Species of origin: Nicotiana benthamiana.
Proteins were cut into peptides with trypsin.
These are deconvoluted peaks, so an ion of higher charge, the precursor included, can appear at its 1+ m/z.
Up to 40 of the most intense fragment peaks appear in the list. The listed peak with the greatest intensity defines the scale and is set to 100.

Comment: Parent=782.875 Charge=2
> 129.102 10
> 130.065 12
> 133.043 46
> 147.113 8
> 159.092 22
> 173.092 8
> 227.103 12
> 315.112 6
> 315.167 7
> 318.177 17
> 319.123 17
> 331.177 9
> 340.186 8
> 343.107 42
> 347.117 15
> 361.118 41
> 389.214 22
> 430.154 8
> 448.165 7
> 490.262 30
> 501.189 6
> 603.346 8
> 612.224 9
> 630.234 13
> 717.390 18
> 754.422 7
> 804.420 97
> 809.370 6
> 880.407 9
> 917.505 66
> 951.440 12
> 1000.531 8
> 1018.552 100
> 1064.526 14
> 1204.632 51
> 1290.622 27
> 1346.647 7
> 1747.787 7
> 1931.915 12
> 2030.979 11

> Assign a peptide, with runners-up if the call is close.
EAC[Carbamidomethyl]WTISNITAGNK
Confidence: secure

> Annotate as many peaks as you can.
1018.552 → y10
804.420 → y8
917.505 → y9
1204.632 → y11
133.043 → C(cam) immonium
343.107 → b3-18
361.118 → b3
490.262 → y5
389.214 → y4
159.092 → W immonium
717.390 → y7
318.177 → y3
319.123 → int. C[Carbamidomethyl]W-28
347.117 → int. C[Carbamidomethyl]W
630.234 → b5-18
129.102 → y1-18
603.346 → y6
147.113 → y1
173.092 → a2
430.154 → int. C[Carbamidomethyl]WT-18
315.167 → int. ISN
448.165 → int. C[Carbamidomethyl]WT
1346.647 → y12-18

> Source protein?
Importin subunit alpha (LOC104242812, A0A1U7YBN6, Nicotiana sylvestris), residues 346 to 359; it is shared, with other genes numbering 8.